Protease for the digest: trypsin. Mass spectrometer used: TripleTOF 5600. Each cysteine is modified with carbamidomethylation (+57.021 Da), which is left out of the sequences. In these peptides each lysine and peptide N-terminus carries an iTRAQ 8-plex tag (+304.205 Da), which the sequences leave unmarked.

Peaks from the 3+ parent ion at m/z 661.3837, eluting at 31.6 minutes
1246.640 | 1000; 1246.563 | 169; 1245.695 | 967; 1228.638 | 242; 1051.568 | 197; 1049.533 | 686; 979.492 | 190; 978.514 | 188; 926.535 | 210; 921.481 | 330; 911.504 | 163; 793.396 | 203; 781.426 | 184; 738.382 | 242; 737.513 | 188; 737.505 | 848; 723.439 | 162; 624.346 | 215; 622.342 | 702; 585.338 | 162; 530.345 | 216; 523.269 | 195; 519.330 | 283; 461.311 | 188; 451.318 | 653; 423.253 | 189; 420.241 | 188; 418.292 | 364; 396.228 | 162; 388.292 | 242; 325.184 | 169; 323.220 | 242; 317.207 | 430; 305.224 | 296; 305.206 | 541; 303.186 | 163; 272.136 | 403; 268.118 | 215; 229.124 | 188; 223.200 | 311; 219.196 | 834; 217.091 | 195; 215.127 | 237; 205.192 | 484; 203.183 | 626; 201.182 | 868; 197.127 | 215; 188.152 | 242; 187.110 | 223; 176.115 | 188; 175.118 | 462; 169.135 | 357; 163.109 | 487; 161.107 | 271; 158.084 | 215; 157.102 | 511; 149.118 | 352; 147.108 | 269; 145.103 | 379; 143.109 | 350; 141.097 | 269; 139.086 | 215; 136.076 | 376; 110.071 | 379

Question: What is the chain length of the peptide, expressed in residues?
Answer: The peptide is 13 residues long.

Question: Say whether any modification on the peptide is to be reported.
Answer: No, none to report.

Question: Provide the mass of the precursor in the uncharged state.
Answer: It comes to 1981.129 Da, via (m/z − 1.00728) × 3.

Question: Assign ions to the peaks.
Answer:
m/z 622.342: y5
m/z 1049.533: y10
m/z 175.118: y1
m/z 272.136: y2-NH3
m/z 921.481: y8
m/z 1228.638: y12-NH3
m/z 523.269: y4
m/z 737.513: b1
m/z 978.514: y9

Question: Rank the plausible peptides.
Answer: KPVAGALDVSFNR
Certainty: 90%

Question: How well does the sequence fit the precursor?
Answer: The calculated m/z equals 661.3929; accordingly, the error equals -14.0 ppm.

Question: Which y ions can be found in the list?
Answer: y1, y4, y5, y8, y9 and y10.